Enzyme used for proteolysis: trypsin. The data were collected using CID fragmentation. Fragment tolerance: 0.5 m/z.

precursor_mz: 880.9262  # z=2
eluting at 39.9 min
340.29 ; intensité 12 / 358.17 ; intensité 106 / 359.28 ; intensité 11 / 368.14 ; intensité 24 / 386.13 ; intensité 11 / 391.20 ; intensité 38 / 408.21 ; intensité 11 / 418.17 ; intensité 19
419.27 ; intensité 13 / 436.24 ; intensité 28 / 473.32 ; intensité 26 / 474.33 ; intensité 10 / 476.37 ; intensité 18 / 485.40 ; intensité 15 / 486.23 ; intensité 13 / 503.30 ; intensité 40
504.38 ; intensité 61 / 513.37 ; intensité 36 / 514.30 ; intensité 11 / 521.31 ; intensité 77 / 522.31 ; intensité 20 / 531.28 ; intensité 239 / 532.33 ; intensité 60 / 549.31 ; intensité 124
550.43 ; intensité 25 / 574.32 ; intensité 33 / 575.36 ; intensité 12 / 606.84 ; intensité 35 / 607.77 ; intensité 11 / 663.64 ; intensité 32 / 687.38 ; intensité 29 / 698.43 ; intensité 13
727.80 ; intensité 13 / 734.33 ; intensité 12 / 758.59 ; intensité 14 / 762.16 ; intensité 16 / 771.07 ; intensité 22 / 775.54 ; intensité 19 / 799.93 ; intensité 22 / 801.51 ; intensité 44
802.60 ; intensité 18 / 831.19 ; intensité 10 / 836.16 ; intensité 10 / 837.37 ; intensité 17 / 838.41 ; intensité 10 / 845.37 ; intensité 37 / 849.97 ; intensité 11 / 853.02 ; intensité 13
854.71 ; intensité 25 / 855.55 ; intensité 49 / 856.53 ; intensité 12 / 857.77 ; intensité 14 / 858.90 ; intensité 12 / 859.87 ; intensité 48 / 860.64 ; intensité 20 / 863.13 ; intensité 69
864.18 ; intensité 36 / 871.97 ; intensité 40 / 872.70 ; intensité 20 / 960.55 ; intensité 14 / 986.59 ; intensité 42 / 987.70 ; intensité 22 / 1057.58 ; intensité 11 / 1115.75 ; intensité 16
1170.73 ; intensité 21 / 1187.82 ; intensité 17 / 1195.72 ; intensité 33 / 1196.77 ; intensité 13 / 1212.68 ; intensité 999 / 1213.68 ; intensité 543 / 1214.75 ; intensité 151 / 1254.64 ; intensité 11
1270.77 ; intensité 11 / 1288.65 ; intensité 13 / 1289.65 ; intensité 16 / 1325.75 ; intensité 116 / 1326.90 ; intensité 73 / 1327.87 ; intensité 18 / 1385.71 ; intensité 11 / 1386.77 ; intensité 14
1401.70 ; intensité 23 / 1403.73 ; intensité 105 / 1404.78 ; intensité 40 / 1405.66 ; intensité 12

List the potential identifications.
YGSGALPENANITDPNK
Conf.: very strong
Runners-up: nothing close

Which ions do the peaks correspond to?
y(3) 358.17
y(3) 13C 359.28
b(5) 436.24
y(4) 473.32
y(4) 13C 474.33
a(6) 521.31
b(6)-H2O 531.28
b(6) 549.31
b(6) 13C 550.43
y(5) 574.32
y(5) 13C 575.36
y(11)^2 606.84
y(12)^2 663.64
y(6) 687.38
y(15)^2 771.07
y(7) 801.51
y(7) 13C 802.60
y(8)-NH3 855.55
y(8)-NH3 13C 856.53
p-H2O^2 871.97
y(9) 986.59
y(9) 13C 987.70
b(12)-NH3 1170.73
y(11)-NH3 1195.72
y(11)-NH3 13C 1196.77
y(11) 1212.68
y(11) 13C 1213.68
y(12) 1325.75
y(12) 13C 1326.90
b(14) 1403.73
b(14) 13C 1404.78

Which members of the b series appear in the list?
b5, b6 and b14.

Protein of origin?
Homocysteine S-methyltransferase (SAMN02745229_00495, A0A1M5T5Z7, Butyrivibrio fibrisolvens), residues 26 to 42.